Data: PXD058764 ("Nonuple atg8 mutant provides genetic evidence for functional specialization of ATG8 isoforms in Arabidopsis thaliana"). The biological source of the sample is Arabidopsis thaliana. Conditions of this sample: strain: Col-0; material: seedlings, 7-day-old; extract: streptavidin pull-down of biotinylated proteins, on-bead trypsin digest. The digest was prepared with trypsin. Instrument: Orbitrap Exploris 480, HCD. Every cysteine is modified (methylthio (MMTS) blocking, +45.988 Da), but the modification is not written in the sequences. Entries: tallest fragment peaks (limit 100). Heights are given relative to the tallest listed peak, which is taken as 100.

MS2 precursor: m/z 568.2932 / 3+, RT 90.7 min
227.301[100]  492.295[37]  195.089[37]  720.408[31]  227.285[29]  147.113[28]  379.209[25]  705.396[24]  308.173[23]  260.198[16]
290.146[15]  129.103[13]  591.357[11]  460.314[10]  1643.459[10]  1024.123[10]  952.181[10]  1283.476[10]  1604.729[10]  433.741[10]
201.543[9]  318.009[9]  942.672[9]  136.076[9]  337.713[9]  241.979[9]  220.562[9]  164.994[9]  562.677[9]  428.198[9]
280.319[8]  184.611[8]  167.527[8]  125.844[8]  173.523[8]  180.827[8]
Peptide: GHLALLDMM[+15.9949]NMSLIK
Certainty: tentative
Next best: GHLALLDM[+15.9949]MNMSLIK (tentative)
The site of the modification is ambiguous.
Measured neutral mass: 1701.858 Da
Fragment ions under the best match:
129.103 y1-H2O
147.113 y1
195.089 b2
260.198 y2
308.173 b3
379.209 b4
460.314 y4
492.295 b5
591.357 y5
705.396 y6
720.408 b7